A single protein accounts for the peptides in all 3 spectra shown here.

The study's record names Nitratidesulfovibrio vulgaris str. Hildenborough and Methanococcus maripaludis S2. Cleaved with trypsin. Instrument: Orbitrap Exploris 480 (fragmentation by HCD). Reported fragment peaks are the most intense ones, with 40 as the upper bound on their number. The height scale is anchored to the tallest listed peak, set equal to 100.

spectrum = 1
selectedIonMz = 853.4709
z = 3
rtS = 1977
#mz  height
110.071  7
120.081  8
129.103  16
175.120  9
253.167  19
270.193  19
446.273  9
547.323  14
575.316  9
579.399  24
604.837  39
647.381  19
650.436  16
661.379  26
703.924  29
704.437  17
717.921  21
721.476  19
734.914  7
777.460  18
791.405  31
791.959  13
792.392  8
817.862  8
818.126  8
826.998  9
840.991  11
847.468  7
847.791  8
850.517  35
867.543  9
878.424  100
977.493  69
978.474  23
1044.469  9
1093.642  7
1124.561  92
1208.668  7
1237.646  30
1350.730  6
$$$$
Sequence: LRPLVAAEKDDLLFVSSEESAIR
Estimated probability: 0.99
Labelled peaks: 878.424 -> y8 | 1124.561 -> y10 | 977.493 -> y9 | 604.837 -> b11^2 | 850.517 -> b8 | 1237.646 -> y11 | 661.379 -> b12^2 | 579.399 -> b5 | 717.921 -> b13^2 | 253.167 -> b2-17 | 721.476 -> b7 | 270.193 -> b2 | 650.436 -> b6 | 547.323 -> b10^2 | 840.991 -> b15^2 | 175.120 -> y1 | 575.316 -> y5 | 446.273 -> y4 | 120.081 -> imm. F | 847.791 -> precursor-17^3 | 1093.642 -> b10 | 1208.668 -> b11 | 847.468 -> precursor-18^3 | 1350.730 -> y12

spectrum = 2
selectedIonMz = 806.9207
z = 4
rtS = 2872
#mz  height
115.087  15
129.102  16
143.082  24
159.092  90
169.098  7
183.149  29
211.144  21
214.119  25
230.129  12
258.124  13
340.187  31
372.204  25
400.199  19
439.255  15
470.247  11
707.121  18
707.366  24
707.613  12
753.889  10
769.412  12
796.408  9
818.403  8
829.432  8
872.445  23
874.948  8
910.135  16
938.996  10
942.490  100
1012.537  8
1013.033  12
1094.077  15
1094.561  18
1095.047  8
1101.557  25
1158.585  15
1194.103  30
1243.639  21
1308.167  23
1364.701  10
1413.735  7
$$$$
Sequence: AAAWPLEVAEYFKIDQYKGFQWLSHAR
Estimated probability: 0.99
Labelled peaks: 942.490 -> y23^3 | 159.092 -> imm. W | 340.187 -> int. PLE | 1194.103 -> y19^2 | 183.149 -> int. PL-28 | 1101.557 -> y9 | 214.119 -> b3 | 372.204 -> a4 | 143.082 -> b2 | 872.445 -> y21^3 | 1308.167 -> y21^2 | 211.144 -> int. PL | 1243.639 -> y20^2 | 400.199 -> b4 | 910.135 -> y22^3 | 1158.585 -> y18^2 | 1094.077 -> y17^2 | 439.255 -> int. PLEV | 115.087 -> a2 | 258.124 -> int. AW | 769.412 -> y6 | 230.129 -> int. AW-28 | 1013.033 -> y16^2 M+1 | 470.247 -> y4 | 1364.701 -> y22^2 | 938.996 -> y15^2 | 796.408 -> y19^3 | 829.432 -> y20^3 | 818.403 -> y13^2 | 874.948 -> y14^2 | 1012.537 -> y16^2

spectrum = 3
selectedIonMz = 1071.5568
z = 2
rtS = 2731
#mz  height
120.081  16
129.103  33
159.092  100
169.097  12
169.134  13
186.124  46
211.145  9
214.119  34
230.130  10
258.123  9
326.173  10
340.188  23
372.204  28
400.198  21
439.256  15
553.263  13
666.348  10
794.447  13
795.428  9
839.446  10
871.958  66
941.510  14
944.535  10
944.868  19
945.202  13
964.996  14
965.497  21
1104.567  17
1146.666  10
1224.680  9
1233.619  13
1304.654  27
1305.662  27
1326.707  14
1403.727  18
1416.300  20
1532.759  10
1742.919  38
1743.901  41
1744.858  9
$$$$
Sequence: AAAWPLEVAEYFKIDQYK
Estimated probability: 0.99
Labelled peaks: 159.092 -> imm. W | 871.958 -> y14^2 | 186.124 -> a3 | 1742.919 -> y14 | 214.119 -> b3 | 129.103 -> y1-18 | 372.204 -> a4 | 1305.662 -> y10 M+1 | 1304.654 -> y10 | 340.188 -> int. PLE | 400.198 -> b4 | 965.497 -> y15^2 M+1 | 1403.727 -> y11 | 1104.567 -> y8 | 120.081 -> imm. F | 439.256 -> int. PLEV | 964.996 -> y15^2 | 941.510 -> y7 | 553.263 -> y4 | 794.447 -> y6 | 1233.619 -> y9 | 1532.759 -> y12 | 230.130 -> int. AW-28 | 666.348 -> y5 | 258.123 -> int. AW | 211.145 -> int. PL | 795.428 -> b14^2

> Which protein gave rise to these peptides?
Glutamate synthase large subunit archaeal subunit 1 (MMP0080, Q6M138, Methanococcus maripaludis).

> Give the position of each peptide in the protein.
AAAWPLEVAEYFKIDQYK (146-163), AAAWPLEVAEYFKIDQYKGFQWLSHAR (146-172), LRPLVAAEKDDLLFVSSEESAIR (315-337).

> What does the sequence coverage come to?
Residues covered: 50; residues in the protein: 363; coverage: 14%.